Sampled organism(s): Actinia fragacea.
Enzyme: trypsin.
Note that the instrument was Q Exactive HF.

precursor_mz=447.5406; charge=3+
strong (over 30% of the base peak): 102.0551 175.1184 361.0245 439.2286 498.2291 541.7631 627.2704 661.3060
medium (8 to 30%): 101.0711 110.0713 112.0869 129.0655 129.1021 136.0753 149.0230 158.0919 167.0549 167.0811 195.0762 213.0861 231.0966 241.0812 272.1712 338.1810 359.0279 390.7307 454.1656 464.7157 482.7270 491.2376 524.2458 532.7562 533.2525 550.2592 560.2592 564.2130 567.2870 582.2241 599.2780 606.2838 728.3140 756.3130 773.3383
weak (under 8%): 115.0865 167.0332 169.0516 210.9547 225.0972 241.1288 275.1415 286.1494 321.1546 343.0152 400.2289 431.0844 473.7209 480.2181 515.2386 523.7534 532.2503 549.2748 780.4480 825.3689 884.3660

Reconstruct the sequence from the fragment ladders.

For the precursor at m/z 447.5406 in charge state 3+, the neutral mass is 1339.600 Da.

y ladder (C-terminus first), start = water + proton (19.018):
y1 175.1184: +156.1006 = R
y2 338.1810: +163.0626 = Y
y3 439.2286: +101.0476 = T
y4 567.2870: +128.0584 = Q
y6 825.3689: +258.0819 = tentatively E + E
Delta (MH+ - last y): 515.24 = a stretch that the mass alone does not identify

From these steps alone: <gap 515.24><gap 258.0819>QTYR.

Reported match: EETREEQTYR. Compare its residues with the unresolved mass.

- EETR: calculated 515.234, observed 515.24
- EE: calculated 258.085, observed 258.0819
Total: 1339.600 Da calculated, 1339.600 Da from the precursor.

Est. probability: 0.99
Peaks accounted for: 175.1184 y1, 338.1810 y2, 439.2286 y3, 567.2870 y4, 825.3689 y6, 491.2376 y7^2+, 541.7631 y8^2+, 606.2838 y9^2+, 158.0919 y1-17, 321.1546 y2-17, 549.2748 y4-18, 550.2592 y4-17, 275.1415 y4-18^2+, 482.7270 y7-17^2+, 532.7562 y8-18^2+, 533.2525 y8-17^2+, 241.0812 b2-18, 498.2291 b4-18, 627.2704 b5-18, 756.3130 b6-18, 884.3660 b7-18, 102.0551 a1, 231.0966 a2, 286.1494 int. RE, 101.0711 imm Q, 112.0869 imm R-17, 136.0753 imm Y